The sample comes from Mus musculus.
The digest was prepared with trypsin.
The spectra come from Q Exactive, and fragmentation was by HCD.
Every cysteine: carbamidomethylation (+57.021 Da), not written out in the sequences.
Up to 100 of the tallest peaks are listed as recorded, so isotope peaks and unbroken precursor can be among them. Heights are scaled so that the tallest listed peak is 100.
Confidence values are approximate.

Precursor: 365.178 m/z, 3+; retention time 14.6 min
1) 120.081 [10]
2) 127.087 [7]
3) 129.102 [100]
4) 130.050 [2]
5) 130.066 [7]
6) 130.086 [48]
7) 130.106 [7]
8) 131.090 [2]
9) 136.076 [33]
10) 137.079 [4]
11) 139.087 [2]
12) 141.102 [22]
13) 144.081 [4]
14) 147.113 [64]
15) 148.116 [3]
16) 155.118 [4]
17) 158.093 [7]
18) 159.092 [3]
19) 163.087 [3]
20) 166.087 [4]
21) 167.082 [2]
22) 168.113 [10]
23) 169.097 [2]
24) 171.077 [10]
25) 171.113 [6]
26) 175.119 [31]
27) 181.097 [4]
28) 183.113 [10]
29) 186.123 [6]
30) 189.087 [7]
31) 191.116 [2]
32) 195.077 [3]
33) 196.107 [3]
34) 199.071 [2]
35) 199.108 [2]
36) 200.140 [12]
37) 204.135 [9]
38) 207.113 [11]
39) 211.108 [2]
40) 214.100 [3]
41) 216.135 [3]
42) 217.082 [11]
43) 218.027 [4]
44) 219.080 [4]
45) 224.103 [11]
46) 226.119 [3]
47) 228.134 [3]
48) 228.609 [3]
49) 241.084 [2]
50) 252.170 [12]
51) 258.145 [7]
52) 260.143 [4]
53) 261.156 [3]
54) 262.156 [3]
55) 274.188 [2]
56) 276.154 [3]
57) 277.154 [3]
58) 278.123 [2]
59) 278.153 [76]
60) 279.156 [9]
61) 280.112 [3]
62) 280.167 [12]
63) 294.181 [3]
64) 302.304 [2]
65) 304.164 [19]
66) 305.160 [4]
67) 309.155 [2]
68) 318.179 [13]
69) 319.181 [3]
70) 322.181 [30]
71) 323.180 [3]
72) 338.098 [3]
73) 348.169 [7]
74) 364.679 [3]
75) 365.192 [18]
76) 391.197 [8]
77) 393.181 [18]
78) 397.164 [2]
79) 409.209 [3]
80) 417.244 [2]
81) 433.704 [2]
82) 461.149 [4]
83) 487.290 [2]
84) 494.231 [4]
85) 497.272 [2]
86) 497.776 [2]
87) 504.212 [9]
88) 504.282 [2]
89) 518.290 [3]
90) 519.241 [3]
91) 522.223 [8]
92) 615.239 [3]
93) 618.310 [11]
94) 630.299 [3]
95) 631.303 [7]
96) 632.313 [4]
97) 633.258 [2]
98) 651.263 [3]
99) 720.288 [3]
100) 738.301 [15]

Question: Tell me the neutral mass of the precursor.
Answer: It is 1092.512 Da, since (m/z − 1.00728) × 3 gives that value.

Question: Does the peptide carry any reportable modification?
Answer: Nope.

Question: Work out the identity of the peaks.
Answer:
147.113: y(1)
278.153: y(2)
393.181: y(3)
522.223: y(4)
651.263: y(5)
738.301: y(6)
433.704: y(7)++
228.134: b(2)
129.102: y(1)-H2O
130.086: y(1)-NH3
260.143: y(2)-H2O
504.212: y(4)-H2O
633.258: y(5)-H2O
720.288: y(6)-H2O
211.108: b(2)-NH3
200.140: a(2)
461.149: int. SEED
131.090: y(1)-NH3 M+1
148.116: y(1) M+1
279.156: y(2) M+1

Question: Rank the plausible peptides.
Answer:
1) NLKSEEDMK (confidence 99%)

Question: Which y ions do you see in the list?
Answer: y1, y2, y3, y4, y5, y6 and y7.

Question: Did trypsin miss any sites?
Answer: Cleavage did not occur after K3; the total is 1.